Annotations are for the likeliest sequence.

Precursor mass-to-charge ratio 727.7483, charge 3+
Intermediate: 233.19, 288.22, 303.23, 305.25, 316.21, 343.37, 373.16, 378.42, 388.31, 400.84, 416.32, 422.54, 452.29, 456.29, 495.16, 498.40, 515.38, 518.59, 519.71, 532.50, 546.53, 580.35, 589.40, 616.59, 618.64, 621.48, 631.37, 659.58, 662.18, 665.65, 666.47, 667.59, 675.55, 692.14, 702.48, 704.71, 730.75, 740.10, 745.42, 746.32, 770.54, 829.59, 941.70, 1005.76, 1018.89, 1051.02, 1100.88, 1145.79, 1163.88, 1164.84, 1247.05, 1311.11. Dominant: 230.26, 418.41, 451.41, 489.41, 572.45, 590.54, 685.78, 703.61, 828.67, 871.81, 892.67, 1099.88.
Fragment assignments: y2 303.23, y3 416.32, y4 515.38, y5 616.59, y6 745.42, y7 892.67, y8 1005.76, y10 1163.88, y13++ 740.10, b1 418.41, b2 489.41, b3 590.54, b4 703.61, b6 871.81, b7 1018.89, y4-NH3 498.40, y10-H2O 1145.79, b3-H2O 572.45, a4 675.55, b4 iso1 704.71, y6 iso1 746.32, y10 iso1 1164.84
Best candidate: [TMTpro]-IATIPAFGTIM[Oxidation]ETVIQR (0.99)
Modified residues: a TMTpro tag on the N-terminus and oxidation on M11; Chemical formula: C92[13C]7H166N22[15N]2O28S; Calculated monoisotopic mass: 2180.2200 Da; Mass error: +1.4 ppm; Matched intensity: 46%; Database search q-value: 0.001; From protein: RAB11-binding protein RELCH (Relch, Q148V7); Organism: Mus musculus; Measured neutral mass: 2180.223 Da; Order not fixed by the main ion series: P5-A6, G8-T9, Q16-R17

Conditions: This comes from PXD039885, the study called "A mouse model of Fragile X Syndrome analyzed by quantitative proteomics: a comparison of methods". Sample: Mus musculus. Recorded for this sample: material: cerebellum; tmt mix: wild type and Fmr1 knockout. Proteins were proteolysed with trypsin. Fragmentation was carried out by HCD, with Orbitrap Eclipse as the instrument. Fragment tolerance: 0.5 m/z.